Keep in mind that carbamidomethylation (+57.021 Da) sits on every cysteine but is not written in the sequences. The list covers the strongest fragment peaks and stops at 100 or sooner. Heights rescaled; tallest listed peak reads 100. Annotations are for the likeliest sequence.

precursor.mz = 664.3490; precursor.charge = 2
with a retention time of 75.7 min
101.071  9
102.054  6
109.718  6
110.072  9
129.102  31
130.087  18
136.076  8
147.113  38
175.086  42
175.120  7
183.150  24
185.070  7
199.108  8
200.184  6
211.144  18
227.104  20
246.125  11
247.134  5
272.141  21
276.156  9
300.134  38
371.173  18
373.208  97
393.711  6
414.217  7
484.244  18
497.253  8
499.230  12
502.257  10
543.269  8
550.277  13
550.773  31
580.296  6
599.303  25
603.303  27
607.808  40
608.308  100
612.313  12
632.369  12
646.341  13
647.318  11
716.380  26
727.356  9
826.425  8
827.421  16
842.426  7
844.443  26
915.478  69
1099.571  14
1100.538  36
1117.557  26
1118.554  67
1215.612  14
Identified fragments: [(147.113, "y1 +K"), (276.156, "y2 +E"), (373.208, "y3 +P"), (502.257, "y4 +E"), (603.303, "y5 +T"), (716.380, "y6 +L"), (844.443, "y7 +Q"), (915.478, "y8 +A"), (1117.557, "y9 +W(ox)"), (607.808, "y10^2 +P"), (211.144, "b2 +LP"), (612.313, "b5 +W(ox)AQ"), (129.102, "y1-18"), (130.087, "y1-17"), (484.244, "y4-18"), (826.425, "y7-18"), (827.421, "y7-17"), (414.217, "y7-17^2"), (1100.538, "y9-17"), (550.277, "y9-18^2"), (550.773, "y9-17^2"), (183.150, "a2"), (199.108, "int EP-28"), (227.104, "int EP"), (272.141, "int PW(ox)-28"), (300.134, "int PW(ox)"), (371.173, "int PW(ox)A"), (499.230, "int PW(ox)AQ"), (101.071, "immonium Q"), (102.054, "immonium E")]
Peptide call: LPW(ox)AQLTEPEK, probability 90%
Calculated monoisotopic mass: 1326.6820 Da
Mass error: +1.1 ppm
Share of listed intensity explained: 65%
Cleavages seen: 10 of 10
Protein: Cytochrome c oxidase subunit 5A, mitochondrial (COX5A, P00424)
Protein's organism: Saccharomyces cerevisiae
Order taken from the database: none

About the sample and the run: The sample is from Saccharomyces cerevisiae. The peptides come from proteins digested with trypsin. MS instrument: Orbitrap Exploris 480.